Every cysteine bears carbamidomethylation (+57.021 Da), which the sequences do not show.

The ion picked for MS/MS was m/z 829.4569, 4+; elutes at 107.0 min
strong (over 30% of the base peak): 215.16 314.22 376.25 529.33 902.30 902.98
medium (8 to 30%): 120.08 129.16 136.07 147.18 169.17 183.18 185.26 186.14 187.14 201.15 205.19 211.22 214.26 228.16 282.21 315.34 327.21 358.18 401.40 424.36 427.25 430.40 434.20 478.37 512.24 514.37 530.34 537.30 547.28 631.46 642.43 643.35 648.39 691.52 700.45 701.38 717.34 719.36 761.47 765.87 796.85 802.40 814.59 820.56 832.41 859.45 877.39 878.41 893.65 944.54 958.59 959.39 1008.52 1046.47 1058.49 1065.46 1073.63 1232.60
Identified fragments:
mz,ion
902.30,y17(2+)
314.22,y3-NH3
529.33,y5
958.59,y18(2+)
642.43,y6
187.14,b2-H2O
1065.46,y20(2+)
820.56,b9
120.08,a1
877.39,b10
547.28,b6
147.18,y1
859.45,b10-H2O
761.47,y14(2+)
434.20,b5
1073.63,b12
129.16,y1-H2O
530.34,y5+i
1058.49,y10
802.40,b9-H2O
201.15,y2-NH3
205.19,b2
719.36,b8
643.35,y6+i
512.24,y5-NH3
648.39,b7
Candidate: M(ox)GSAALTATGPVLNVLPLAVNLHATEDLPTLAK (99%)
Modifications: oxidation on M1
Calculated mass: 3313.7956 Da
Bonds covered: 16 of 32

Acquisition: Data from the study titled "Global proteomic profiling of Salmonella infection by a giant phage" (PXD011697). Recorded for this sample: organism: Salmonella enterica serovar Typhimurium; material: cells; medium: M9CA medium with glucose. Cleaved with trypsin. Source instrument: Orbitrap Fusion Lumos. Low-resolution MS/MS; allow 0.5 m/z on fragment masses.